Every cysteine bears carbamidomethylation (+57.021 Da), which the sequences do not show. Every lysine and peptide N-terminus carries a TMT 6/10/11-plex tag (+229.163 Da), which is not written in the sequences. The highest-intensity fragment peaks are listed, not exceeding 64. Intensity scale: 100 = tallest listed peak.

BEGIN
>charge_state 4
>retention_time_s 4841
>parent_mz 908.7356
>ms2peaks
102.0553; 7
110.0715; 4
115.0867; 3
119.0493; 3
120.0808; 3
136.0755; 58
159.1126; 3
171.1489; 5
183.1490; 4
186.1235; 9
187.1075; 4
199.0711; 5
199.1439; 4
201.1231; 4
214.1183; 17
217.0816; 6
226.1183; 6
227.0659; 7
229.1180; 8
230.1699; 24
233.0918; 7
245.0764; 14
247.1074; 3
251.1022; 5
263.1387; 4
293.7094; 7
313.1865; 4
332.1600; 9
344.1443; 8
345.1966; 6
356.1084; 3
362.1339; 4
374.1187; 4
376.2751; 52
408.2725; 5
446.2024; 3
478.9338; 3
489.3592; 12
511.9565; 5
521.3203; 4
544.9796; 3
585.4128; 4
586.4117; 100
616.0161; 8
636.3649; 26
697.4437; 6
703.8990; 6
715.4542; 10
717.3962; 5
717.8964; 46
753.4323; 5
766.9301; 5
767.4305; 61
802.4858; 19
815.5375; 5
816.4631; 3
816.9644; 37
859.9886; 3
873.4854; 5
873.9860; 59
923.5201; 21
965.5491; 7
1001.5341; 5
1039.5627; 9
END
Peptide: DLKPETEYVVNVYSVVEDEYSEPLK [secure]
Mass error: -0.9 ppm
Share of listed intensity explained: 88%
Source protein: Collagen alpha-1(XII) chain (COL12A1, Q99715)
Neutral mass: 3630.913 Da
Labelled peaks: y1 = 376.28; y2 = 489.36; y3 = 586.41; y3++ = 293.71; y4 = 715.45; y5 = 802.49; y6 = 965.55; b1 = 345.20; b3 = 815.54; b3++ = 408.27; b5++ = 521.32; b7++ = 636.36; b8++ = 717.90; b9++ = 767.43; b10++ = 816.96; b11++ = 873.99; b12++ = 923.52; y4-H2O = 697.44; b14-H2O++ = 1039.56; int. SV-CO = 159.11; int. VV-CO = 171.15; int. VN-CO = 186.12; int. SV = 187.11; int. SE-H2O = 199.07; int. VV = 199.14; int. VE-CO = 201.12; int. VN = 214.12; int. SE = 217.08; int. ED-H2O = 227.07; int. VE = 229.12; int. YS-H2O = 233.09; int. ED = 245.08; int. YS = 251.10; int. YV = 263.14; int. VVN = 313.19; int. VED = 344.14; int. EDE-H2O = 356.11; int. EDE = 374.12; immonium E = 102.06; immonium Y = 136.08; whole tag = 230.17

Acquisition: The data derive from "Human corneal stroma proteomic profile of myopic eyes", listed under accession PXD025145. The sample was prepared from Homo sapiens. Lenticule stroma pooled, SDT lysis, FASP trypsin digestion, TMT labelling (6 channels), high-pH reversed-phase fractionation; nano-LC C18, Q Exactive positive mode, data-dependent top-10 HCD. The sample: run type: fraction series; material: corneal stroma tissue (surgical lenticule); clinical group: myopia; tmt channels: low myopia (3 pools) and high myopia (3 pools); fraction: fraction 5. Digestion: trypsin. How were the spectra acquired? On Q Exactive, using HCD.